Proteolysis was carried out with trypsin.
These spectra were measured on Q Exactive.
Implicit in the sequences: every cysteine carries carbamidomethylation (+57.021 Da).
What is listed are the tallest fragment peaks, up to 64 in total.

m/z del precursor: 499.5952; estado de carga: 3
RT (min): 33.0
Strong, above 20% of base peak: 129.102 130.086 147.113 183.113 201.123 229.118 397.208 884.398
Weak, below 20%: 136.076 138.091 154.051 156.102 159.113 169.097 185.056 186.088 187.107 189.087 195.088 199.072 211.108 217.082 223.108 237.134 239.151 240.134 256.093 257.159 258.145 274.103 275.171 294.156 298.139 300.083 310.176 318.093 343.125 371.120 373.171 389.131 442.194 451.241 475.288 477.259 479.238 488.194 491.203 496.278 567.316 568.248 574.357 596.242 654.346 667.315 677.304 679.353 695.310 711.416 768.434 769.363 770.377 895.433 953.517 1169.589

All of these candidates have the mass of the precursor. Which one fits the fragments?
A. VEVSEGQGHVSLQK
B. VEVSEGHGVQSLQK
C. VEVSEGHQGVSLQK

The answer is A. Series b and y, matched ions: 11 for A, 8 for B and 9 for C.

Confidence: 0.99
Ions assigned: 129.102 -> y(1)-H2O | 130.086 -> y(1)-NH3 | 138.091 -> y(2)++ | 147.113 -> y(1) | 159.113 -> internal-VS-CO | 169.097 -> internal-VS-H2O | 186.088 -> internal-GQ | 187.107 -> internal-VS | 189.087 -> internal-SE-CO | 195.088 -> internal-GH | 199.072 -> internal-SE-H2O | 201.123 -> a(2) | 211.108 -> b(2)-H2O | 217.082 -> internal-SE | 229.118 -> b(2) | 237.134 -> internal-HV | 256.093 -> internal-SEG-H2O | 257.159 -> y(2)-H2O | 258.145 -> y(2)-NH3 | 274.103 -> internal-SEG | 275.171 -> y(2) | 294.156 -> internal-GHV | 310.176 -> b(3)-H2O | 373.171 -> internal-VSEG | 397.208 -> b(4)-H2O | 475.288 -> y(4) | 477.259 -> y(9)++ | 574.357 -> y(5) | 667.315 -> b(13)-NH3++ | 711.416 -> y(6) | 768.434 -> y(7) | 953.517 -> y(9) | 1169.589 -> y(11)
Likely co-fragmented peptide: IDDSAVSYK (2+), giving 496.278 -> y(4) | 567.316 -> y(5) | 654.346 -> y(6) | 884.398 -> y(8)